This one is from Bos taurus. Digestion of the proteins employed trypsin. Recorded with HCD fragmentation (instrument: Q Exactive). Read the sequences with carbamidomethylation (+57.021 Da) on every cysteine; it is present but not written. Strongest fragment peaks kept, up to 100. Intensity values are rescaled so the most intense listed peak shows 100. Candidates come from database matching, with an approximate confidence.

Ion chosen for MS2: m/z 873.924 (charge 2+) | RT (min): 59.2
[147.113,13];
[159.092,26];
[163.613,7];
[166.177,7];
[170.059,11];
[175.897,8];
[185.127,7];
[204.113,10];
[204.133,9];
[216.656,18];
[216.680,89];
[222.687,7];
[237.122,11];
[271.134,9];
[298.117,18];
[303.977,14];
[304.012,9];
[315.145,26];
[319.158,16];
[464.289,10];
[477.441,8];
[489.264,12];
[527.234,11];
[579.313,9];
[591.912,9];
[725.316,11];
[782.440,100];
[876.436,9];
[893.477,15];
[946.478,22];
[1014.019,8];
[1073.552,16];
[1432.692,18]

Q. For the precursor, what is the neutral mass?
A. Neutral mass: 1745.833 Da; formula: (m/z − 1.00728) × 2.

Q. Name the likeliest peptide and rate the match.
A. WQTEEYQPPVAVDGK
Confidence in the match: high, 99%
Alternatives: none in contention

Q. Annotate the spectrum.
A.
147.113  y1+
159.092  imm(W)
204.133  y2+
298.117  b2-NH3+
315.145  b2+
319.158  y3+
489.264  y5+
579.313  int(PPVAVD)
782.440  y8+
893.477  y9-NH3+
1073.552  y10+
1432.692  y13+

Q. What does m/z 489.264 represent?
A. The annotation at m/z 489.264 is y5+, which stands for the last 5 residues (AVDGK), charge 1+.